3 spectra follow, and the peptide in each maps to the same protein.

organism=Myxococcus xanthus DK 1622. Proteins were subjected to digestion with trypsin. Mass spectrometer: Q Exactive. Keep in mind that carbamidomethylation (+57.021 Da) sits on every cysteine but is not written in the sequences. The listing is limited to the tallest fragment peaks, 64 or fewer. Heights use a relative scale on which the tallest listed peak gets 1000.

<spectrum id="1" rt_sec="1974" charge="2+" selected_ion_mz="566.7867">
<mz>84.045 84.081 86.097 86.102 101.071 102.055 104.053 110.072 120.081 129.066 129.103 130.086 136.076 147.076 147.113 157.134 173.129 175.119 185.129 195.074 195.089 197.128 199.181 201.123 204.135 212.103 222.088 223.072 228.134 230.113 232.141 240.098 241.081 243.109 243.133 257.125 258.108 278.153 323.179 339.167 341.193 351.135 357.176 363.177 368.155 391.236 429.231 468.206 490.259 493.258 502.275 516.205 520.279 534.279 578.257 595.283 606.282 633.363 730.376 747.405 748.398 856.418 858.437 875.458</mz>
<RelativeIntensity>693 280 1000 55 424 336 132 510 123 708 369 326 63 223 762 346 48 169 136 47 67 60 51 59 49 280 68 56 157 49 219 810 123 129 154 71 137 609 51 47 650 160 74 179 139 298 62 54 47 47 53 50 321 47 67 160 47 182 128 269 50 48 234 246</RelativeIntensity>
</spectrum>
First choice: EQQNLEIMK
Confidence: firm, 99%
Interpreted peaks: 86.097 -> immonium L/I, 240.098 -> b2-H2O, 147.113 -> y1, 84.045 -> immonium E-H2O, 278.153 -> y2, 101.071 -> immonium Q, 129.103 -> y1-H2O, 102.055 -> a1, 130.086 -> y1-NH3, 520.279 -> y4, 391.236 -> y3, 84.081 -> immonium K-NH3, 747.405 -> y6, 875.458 -> y7, 858.437 -> y7-NH3, 633.363 -> y5, 595.283 -> b5-H2O, 228.134 -> int(NL), 243.133 -> int(LE), 368.155 -> b3-H2O, 258.108 -> b2, 104.053 -> immonium M, 243.109 -> int(QN), 730.376 -> y6-NH3, 241.081 -> b2-NH3, 357.176 -> int(NLE), 257.125 -> int(QQ), 429.231 -> y7-H2O 2+, 230.113 -> a2, 493.258 -> y8-H2O 2+, 339.167 -> int(NLE-H2O)

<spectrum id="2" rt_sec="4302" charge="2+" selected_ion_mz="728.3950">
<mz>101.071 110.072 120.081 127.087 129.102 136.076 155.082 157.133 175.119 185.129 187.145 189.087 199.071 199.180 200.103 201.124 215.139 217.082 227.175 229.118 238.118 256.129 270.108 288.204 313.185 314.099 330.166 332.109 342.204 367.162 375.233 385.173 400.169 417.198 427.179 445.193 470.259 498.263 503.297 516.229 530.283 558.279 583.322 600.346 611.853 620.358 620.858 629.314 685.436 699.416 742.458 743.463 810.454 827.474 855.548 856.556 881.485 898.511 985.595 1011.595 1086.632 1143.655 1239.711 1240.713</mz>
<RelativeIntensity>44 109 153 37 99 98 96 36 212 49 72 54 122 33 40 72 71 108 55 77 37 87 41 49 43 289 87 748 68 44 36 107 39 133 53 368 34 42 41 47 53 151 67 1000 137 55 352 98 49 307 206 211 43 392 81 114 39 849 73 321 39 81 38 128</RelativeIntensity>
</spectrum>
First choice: DTDLLAQVPGASLR
Confidence: firm, 99%
Interpreted peaks: 600.346 -> y6, 898.511 -> y9, 332.109 -> b3, 827.474 -> y8, 445.193 -> b4, 1011.595 -> y10, 699.416 -> y7, 314.099 -> b3-H2O, 175.119 -> y1, 558.279 -> b5, 417.198 -> a4, 199.071 -> b2-H2O, 217.082 -> b2, 629.314 -> b6, 155.082 -> int(PG), 330.166 -> int(TDL), 229.118 -> int(DL), 201.124 -> int(SL), 342.204 -> int(DLL), 583.322 -> y6-NH3, 620.358 -> y12 2+, 227.175 -> int(LL), 189.087 -> a2, 427.179 -> b4-H2O, 530.283 -> a5, 288.204 -> y2, 185.129 -> int(LA), 101.071 -> immonium Q, 810.454 -> y8-NH3, 313.185 -> int(LAQ), 503.297 -> y5, 200.103 -> int(AQ), 881.485 -> y9-NH3, 1239.711 -> y12, 127.087 -> int(PG-CO), 375.233 -> y3, 157.133 -> int(LA-CO), 199.180 -> int(LL-CO)

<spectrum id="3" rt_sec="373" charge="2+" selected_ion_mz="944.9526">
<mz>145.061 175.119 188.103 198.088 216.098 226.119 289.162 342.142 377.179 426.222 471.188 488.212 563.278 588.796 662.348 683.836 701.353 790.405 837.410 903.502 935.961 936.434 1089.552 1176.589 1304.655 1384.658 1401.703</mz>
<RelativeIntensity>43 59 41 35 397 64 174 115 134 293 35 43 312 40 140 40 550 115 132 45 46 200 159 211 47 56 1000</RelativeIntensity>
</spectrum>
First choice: NTSGQPQSGELQVHHNR
Confidence: firm, 99%
Interpreted peaks: 1401.703 -> y12, 701.353 -> y12 2+, 216.098 -> b2, 563.278 -> y4, 426.222 -> y3, 1176.589 -> y10, 936.434 -> parent-NH3 2+, 289.162 -> y2, 1089.552 -> y9, 662.348 -> y5, 837.410 -> y15 2+, 790.405 -> y6, 342.142 -> b4-H2O, 226.119 -> int(QP), 175.119 -> y1, 1384.658 -> y12-NH3, 1304.655 -> y11, 935.961 -> parent-H2O 2+, 903.502 -> y7, 488.212 -> b5, 145.061 -> int(SG), 188.103 -> a2, 588.796 -> y10 2+, 198.088 -> b2-H2O, 471.188 -> b5-NH3

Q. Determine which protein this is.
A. Membrane protein insertase YidC (yidC, Q1CVG1).

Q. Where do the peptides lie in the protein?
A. NTSGQPQSGELQVHHNR (215-231), DTDLLAQVPGASLR (342-355), EQQNLEIMK (447-455).

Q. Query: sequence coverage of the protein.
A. 40 of 603 residues (7%).